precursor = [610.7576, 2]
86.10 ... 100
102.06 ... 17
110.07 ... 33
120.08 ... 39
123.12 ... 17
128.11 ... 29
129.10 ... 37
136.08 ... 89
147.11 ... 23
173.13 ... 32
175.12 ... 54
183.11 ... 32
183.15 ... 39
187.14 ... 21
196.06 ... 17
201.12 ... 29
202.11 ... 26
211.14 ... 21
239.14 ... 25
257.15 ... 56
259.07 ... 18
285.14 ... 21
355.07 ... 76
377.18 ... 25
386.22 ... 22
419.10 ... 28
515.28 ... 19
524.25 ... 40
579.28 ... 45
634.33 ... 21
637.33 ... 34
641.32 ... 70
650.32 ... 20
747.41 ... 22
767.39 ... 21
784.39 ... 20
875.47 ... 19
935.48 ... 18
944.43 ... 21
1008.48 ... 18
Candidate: EM(+15.99)C(+57.02)FLFSDR
Conf.: high, 99%
Could also be: none found
Elemental formula: C52H77N13O17S2
Error: +0.4 ppm
Matched intensity: 30%
Protein match: Adenylosuccinate lyase (Adsl, P54822)
Position in protein: 25-33
Organism: Mus musculus
Observed mass: 1219.501 Da
Matched peaks:
imm(L/I)	86.10
y(1)	175.12
y(4)	524.25
imm(F)	120.08
y(5)	637.33
b(3)-H2O	419.10
y(3)	377.18
y(7)	944.43
y(6)	784.39
b(2)-H2O	259.07
a(1)	102.06

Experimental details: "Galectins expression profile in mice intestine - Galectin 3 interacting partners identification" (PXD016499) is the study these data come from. Sample species: Mus musculus. The study asks whether glycolipid- and galectin-driven (GL-Lect) endocytosis operates in mouse intestinal enterocytes. Galectins in jejunum enterocyte lysates were enriched with lactose beads and identified by MS. His-tagged galectin-3 bound to jejunum (versus PBS alone) was pulled down with Ni-NTA to identify its binding partners. Sample conditions: strain: C57BL/6; material: jejunum enterocytes. Protein digestion was performed with trypsin. Which fragmentation method? HCD.